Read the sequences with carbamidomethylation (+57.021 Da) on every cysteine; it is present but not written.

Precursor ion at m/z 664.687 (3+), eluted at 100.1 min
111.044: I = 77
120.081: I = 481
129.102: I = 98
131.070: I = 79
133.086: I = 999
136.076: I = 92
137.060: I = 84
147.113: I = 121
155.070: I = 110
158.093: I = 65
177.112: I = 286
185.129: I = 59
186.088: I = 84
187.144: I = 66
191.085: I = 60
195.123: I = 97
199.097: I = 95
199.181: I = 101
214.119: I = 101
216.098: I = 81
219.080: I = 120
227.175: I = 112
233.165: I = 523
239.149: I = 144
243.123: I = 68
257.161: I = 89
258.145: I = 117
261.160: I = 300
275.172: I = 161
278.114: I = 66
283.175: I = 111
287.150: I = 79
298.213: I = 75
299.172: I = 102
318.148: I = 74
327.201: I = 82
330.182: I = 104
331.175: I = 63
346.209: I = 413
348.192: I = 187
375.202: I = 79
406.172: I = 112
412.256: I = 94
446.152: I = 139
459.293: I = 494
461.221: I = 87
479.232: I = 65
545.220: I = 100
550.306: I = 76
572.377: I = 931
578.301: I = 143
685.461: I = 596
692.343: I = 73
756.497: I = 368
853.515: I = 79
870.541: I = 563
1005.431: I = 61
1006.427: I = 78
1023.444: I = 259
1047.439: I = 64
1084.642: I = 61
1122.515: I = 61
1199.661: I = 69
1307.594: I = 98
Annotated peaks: y5 572.377; y6 685.461; y8 870.541; a2 233.165; y4 459.293; imm. F 120.081; y3 346.209; y7 756.497; b2 261.160; b9 1023.444; b3 348.192; y2 275.172; b5 578.301; internal NTDD 446.152; y1 147.113; internal SM 219.080; y2-NH3 258.145; internal II 227.175; b3-H2O 330.182; internal NAI 299.172; internal II-CO 199.181; internal VN 214.119; b12 1307.594; y1-H2O 129.102; internal NAII 412.256; y2-H2O 257.161; b4-H2O 461.221; internal NA 186.088; internal NT 216.098; y8-NH3 853.515; b9-NH3 1006.427; a5 550.306; internal AII 298.213; internal SMV 318.148; b6 692.343; y11 1199.661; internal NA-CO 158.093; b4 479.232; b9-H2O 1005.431; b10 1122.515; y10 1084.642; internal SM-CO 191.085; internal AI 185.129
Best match: FLSMVNTDDVNAIILAQK
Certainty: 99%
Other candidates: nothing close
Modified residues: none | Chemical formula: C88H146N22O28S | Monoisotopic mass: 1991.0398 Da | Matched intensity: 73% | Bonds covered: 16 of 17 | Protein: KxDL motif-containing protein 1 (Kxd1, Q80XH1) | Position in protein: 15-32 | Neutral mass: 1991.039 Da | Order not shown by the fragments: F1-L2

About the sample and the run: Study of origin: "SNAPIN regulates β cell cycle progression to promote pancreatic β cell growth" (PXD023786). Derived from Mus musculus. The sample: strain: Min6; material: pancreatic beta cell line cells; treatment: anti-Flag pull-down; extract: Flag immunoprecipitation eluate. The peptides come from proteins digested with trypsin. The spectra come from Orbitrap Fusion Lumos, and fragmentation was by HCD.